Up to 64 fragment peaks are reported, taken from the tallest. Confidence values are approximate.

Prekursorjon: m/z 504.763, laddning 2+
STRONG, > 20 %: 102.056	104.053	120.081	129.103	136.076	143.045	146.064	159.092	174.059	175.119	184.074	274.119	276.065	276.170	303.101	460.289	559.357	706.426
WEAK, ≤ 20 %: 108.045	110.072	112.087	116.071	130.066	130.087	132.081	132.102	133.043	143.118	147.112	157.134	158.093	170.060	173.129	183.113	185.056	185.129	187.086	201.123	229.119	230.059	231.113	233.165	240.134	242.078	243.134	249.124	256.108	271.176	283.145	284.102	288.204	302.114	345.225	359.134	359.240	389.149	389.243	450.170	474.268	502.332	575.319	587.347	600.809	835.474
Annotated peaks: y1 +R (175.119) | y2 +L (288.204) | y3 +A (359.240) | y4 +T (460.289) | y5 +V (559.357) | y6 +F (706.426) | y7 +E (835.474) | b1 +(ac)-M (174.059) | b2 +E (303.101) | b3 +F (450.170) | y1-NH3 (158.093) | y2-NH3 (271.176) | a1 (146.064) | AL-CO internal (157.134) | VT-CO internal (173.129) | VT-H2O internal (183.113) | AL internal (185.129) | VT internal (201.123) | imm E (102.056) | imm M (104.053) | imm R-NH3 (112.087) | imm F (120.081)
Peptide call: (ac)-MEFVTALR (prob. 99%)
PTMs: acetylation on the N-terminus; Matched intensity: 50%; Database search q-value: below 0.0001; Organism: Neurospora crassa; Precursor neutral mass: 1007.511 Da

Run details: The sample was prepared from Neurospora crassa. Experimental condition: strain: FGSC 2489; genotype: wild type; medium: Vogel's salts, pre-grown on 2% sucrose; treatment: D-galacturonic acid + L-rhamnose; dose: 1 mM each; time: 2 minute. The proteins underwent trypsin digestion. Measurements were performed with Q Exactive as the instrument.